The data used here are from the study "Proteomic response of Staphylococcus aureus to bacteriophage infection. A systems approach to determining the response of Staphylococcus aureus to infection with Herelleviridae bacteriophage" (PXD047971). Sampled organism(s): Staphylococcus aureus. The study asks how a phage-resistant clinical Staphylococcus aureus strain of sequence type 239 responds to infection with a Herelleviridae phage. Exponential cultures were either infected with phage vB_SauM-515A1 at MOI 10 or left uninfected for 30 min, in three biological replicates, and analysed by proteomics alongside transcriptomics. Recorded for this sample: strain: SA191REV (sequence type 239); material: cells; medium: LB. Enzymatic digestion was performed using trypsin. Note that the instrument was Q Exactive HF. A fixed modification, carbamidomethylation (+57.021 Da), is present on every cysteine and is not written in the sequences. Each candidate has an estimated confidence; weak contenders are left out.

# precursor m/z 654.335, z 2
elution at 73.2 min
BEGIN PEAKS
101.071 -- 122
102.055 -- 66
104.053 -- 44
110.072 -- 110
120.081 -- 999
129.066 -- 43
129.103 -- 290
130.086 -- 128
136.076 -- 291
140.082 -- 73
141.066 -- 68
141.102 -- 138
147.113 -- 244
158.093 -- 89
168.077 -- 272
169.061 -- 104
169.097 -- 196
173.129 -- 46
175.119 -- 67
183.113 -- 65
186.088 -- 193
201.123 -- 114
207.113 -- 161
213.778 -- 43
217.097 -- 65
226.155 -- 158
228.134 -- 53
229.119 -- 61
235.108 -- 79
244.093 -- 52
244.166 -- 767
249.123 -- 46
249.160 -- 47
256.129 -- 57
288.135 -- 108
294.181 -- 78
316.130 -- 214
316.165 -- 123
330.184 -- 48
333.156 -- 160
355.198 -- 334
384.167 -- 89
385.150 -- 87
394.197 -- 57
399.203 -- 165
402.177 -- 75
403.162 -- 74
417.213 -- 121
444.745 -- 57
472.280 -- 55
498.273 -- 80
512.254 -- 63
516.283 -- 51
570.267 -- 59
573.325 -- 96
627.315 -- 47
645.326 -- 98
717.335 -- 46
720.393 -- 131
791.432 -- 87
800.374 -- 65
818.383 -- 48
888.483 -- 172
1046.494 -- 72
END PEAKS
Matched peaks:
101.071: a1
102.055: imm. E
120.081: imm. F
129.103: y1-H2O
130.086: y1-NH3
141.102: int. PA-CO
147.113: y1
158.093: a2
168.077: b2-H2O
169.061: b2-NH3
169.097: int. PA
173.129: int. TV-CO
183.113: int. TV-H2O
186.088: b2
201.123: int. TV
207.113: int. FS-CO
217.097: int. FS-H2O
226.155: y2-H2O
229.119: int. VE
235.108: int. FS
244.166: y2
249.123: int. FT
256.129: int. SPA
316.130: b3-NH3
316.165: int. PAF
333.156: b3
355.198: y3-H2O
402.177: b4-H2O
403.162: b4-NH3
417.213: int. PAFT
444.745: y8 2+
472.280: y4
516.283: int. PAFTV
570.267: b6-H2O
573.325: y5
645.326: p-H2O 2+
717.335: b7-H2O
720.393: y6
791.432: y7
818.383: b8-H2O
888.483: y8
1046.494: b10-H2O
Potential peptides:
* QGFSPAFTVEPK (confidence 99%)
Mods: none
Monoisotopic mass: 1306.6558 Da
Matched intensity: 79%
Bonds covered: 9 of 11
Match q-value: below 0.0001
Protein's organism: Staphylococcus aureus